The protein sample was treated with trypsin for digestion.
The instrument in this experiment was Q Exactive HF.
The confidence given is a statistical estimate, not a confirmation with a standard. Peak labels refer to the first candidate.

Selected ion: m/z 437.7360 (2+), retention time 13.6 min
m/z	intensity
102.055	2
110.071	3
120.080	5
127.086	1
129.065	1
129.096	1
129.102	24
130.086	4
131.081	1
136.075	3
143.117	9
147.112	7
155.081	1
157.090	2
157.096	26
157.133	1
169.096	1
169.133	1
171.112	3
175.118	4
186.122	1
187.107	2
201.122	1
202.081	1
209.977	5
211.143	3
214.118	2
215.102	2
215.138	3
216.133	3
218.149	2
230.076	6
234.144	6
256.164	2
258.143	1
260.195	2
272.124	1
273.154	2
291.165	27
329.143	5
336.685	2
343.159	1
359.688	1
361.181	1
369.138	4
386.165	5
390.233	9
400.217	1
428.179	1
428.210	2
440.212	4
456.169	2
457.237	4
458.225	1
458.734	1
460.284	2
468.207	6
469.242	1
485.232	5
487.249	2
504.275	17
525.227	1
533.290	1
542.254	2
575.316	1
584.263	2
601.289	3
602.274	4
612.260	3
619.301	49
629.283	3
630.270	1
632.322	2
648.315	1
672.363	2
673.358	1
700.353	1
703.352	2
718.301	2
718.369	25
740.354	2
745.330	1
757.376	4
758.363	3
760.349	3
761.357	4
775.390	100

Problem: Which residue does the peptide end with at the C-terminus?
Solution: Lysine (K)

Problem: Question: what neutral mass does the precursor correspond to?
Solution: A neutral mass of 873.457 Da follows from (m/z − 1.00728) × 2.

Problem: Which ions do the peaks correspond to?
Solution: 775.390 = y8; 619.301 = y6; 291.165 = y3; 157.096 = b2; 718.369 = y7; 129.102 = a2; 504.275 = y5; 390.233 = y4; 147.112 = y1; 234.144 = y2; 230.076 = int. DN; 468.207 = b5-NH3; 329.143 = int. VDN; 485.232 = b5; 386.165 = int. GVDN; 130.086 = y1-NH3; 757.376 = y8-H2O; 602.274 = y6-NH3; 457.237 = a5; 601.289 = y6-H2O; 758.363 = y8-NH3; 216.133 = y2-H2O; 214.118 = int. NV; 256.164 = b3; 487.249 = y5-NH3; 187.107 = y4-NH3²⁺; 215.102 = int. VD; 428.210 = int. VDNV; 273.154 = y3-H2O; 359.688 = y7²⁺; 186.122 = int. NV-CO; 202.081 = int. DN-CO; 272.124 = int. GVD; 700.353 = y7-H2O

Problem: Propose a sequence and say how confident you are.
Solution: VGVDNVGSK
Confidence: 99%

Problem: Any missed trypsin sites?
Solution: Count: 0.

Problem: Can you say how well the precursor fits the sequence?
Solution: Computed m/z 437.7351, giving +2.1 ppm error.

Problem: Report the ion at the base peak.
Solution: The signal at m/z 775.390 corresponds to y8, namely the last 8 residues (GVDNVGSK), charge 1+.

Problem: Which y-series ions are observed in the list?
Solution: y1, y2, y3, y4, y5, y6, y7 and y8.